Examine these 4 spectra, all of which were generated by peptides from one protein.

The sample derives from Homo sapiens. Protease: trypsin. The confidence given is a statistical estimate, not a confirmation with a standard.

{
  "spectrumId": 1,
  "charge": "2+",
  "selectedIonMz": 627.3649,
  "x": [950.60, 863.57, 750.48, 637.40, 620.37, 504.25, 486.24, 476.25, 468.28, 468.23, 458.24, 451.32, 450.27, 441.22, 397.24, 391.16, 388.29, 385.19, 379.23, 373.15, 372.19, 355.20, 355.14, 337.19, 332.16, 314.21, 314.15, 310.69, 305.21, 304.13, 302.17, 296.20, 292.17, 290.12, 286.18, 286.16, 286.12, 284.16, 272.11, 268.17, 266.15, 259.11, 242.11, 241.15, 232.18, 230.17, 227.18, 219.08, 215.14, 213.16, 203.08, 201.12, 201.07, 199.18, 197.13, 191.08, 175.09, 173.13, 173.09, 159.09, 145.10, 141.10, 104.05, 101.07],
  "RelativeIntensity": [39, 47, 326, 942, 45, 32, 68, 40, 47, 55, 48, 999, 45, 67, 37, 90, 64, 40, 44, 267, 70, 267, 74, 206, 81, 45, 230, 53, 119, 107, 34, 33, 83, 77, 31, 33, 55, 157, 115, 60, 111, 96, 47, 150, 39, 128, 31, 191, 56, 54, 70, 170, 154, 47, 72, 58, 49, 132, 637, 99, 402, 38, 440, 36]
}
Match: TAMSLLWK[TMTpro]
P(correct): 99%
Fragment matches: 451.32: y1, 637.40: y2, 750.48: y3, 863.57: y4, 950.60: y5, 173.09: b2, 304.13: b3, 391.16: b4, 504.25: b5, 620.37: y2-NH3, 286.12: b3-H2O, 373.15: b4-H2O, 486.24: b5-H2O, 145.10: a2, 476.25: a5, 173.13: internal-SL-CO, 175.09: internal-AM-CO, 191.08: internal-MS-CO, 199.18: internal-LL-CO, 201.07: internal-MS-H2O, 201.12: internal-SL, 203.08: internal-AM, 219.08: internal-MS, 227.18: internal-LL, 272.11: internal-AMS-H2O, 290.12: internal-AMS, 296.20: internal-SLL-H2O, 314.15: internal-MSL-H2O, 314.21: internal-SLL, 332.16: internal-MSL, 104.05: immonium M, 159.09: immonium W, 305.21: tag ion

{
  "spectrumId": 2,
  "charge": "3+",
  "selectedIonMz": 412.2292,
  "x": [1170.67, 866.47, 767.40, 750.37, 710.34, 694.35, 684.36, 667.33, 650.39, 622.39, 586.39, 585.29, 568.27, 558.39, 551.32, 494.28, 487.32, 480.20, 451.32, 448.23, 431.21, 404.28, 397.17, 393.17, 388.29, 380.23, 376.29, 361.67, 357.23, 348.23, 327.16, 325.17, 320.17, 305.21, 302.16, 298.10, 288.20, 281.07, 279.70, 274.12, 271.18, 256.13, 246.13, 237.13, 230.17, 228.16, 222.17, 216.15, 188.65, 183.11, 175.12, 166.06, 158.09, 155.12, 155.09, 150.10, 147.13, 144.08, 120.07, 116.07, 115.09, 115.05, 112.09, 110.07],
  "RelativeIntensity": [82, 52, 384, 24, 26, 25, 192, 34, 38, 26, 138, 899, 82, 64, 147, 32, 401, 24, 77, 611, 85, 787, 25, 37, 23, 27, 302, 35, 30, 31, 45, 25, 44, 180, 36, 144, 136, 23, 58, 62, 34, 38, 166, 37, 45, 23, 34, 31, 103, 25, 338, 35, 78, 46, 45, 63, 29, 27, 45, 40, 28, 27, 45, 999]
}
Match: [TMTpro]-VM[Oxidation]VHC[Carbamidomethyl]LR
P(correct): 99%
Fragment matches: 175.12: y1, 288.20: y2, 448.23: y3, 585.29: y4, 684.36: y5, 404.28: b1, 551.32: b2, 650.39: b3, 158.09: y1-NH3, 271.18: y2-NH3, 431.21: y3-NH3, 568.27: y4-NH3, 667.33: y5-NH3, 767.40: y6-CH4SO, 487.32: b2-CH4SO, 586.39: b3-CH4SO, 376.29: a1, 622.39: a3, 237.13: internal-VH, 246.13: internal-C[Carbamidomethyl]L-CO, 274.12: internal-C[Carbamidomethyl]L, 298.10: internal-HC[Carbamidomethyl], 397.17: internal-VHC[Carbamidomethyl], 110.07: immonium H, 112.09: immonium R-NH3, 305.21: tag ion

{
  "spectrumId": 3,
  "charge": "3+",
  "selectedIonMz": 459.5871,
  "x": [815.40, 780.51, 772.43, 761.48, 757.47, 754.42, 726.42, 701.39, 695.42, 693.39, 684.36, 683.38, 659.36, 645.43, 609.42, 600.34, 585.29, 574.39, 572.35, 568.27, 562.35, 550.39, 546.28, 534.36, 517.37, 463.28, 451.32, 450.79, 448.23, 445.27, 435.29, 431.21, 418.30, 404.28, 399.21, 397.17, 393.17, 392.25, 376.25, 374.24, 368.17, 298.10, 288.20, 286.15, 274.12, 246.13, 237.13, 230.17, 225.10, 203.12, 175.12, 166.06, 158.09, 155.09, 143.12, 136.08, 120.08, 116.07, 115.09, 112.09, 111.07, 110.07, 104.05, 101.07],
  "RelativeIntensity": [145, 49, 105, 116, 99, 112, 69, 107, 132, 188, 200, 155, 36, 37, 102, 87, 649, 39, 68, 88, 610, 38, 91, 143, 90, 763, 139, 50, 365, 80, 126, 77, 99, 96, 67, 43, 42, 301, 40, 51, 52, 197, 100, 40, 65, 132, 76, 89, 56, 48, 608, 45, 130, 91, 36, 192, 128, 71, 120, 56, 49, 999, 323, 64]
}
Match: [TMTpro]-SAVMVHC[Carbamidomethyl]LR
P(correct): 99%
Fragment matches: 175.12: y1, 288.20: y2, 448.23: y3, 585.29: y4, 684.36: y5, 815.40: y6, 392.25: b1, 463.28: b2, 562.35: b3, 693.39: b4, 158.09: y1-NH3, 431.21: y3-NH3, 568.27: y4-NH3, 445.27: b2-H2O, 435.29: a2, 534.36: a3, 237.13: internal-VH, 246.13: internal-C[Carbamidomethyl]L-CO, 274.12: internal-C[Carbamidomethyl]L, 298.10: internal-HC[Carbamidomethyl], 368.17: internal-MVH, 397.17: internal-VHC[Carbamidomethyl], 104.05: immonium M, 110.07: immonium H, 112.09: immonium R-NH3, 111.07: immonium H isotope

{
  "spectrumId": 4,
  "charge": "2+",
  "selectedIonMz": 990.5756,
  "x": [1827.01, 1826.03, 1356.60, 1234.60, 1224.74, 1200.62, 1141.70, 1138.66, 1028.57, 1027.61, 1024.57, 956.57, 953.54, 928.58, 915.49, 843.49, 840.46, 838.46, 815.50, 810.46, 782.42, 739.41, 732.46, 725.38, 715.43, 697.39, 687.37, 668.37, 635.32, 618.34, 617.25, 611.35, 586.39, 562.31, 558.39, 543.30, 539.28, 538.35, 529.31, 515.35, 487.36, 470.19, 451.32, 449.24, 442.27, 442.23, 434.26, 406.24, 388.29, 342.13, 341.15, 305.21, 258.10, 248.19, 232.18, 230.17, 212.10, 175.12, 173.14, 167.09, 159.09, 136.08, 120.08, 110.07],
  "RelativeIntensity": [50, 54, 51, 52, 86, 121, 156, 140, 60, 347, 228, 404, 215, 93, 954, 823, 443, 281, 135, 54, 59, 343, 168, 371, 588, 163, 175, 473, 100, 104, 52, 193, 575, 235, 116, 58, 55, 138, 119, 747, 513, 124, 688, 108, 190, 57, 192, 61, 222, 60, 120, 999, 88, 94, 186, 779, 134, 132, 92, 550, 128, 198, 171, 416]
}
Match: [TMTpro]-PLAEQIAITAGC[Carbamidomethyl]K[TMTpro]
P(correct): 99%
Fragment matches: 451.32: y1, 611.35: y2, 668.37: y3, 739.41: y4, 840.46: y5, 953.54: y6, 1024.57: y7, 515.35: b2, 586.39: b3, 715.43: b4, 843.49: b5, 956.57: b6, 1027.61: b7, 487.36: a2, 558.39: a3, 815.50: a5, 928.58: a6, 442.23: internal-LAEQ, 305.21: tag ion

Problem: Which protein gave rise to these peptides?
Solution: Liver carboxylesterase 1 (CES1, P23141).

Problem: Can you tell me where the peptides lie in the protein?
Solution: PLAEQIAITAGCK (263-275), SAVMVHCLR (279-287), VMVHCLR (281-287), TAMSLLWK (377-384).

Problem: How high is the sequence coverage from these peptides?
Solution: Residues covered: 30; residues in the protein: 567; coverage: 5%.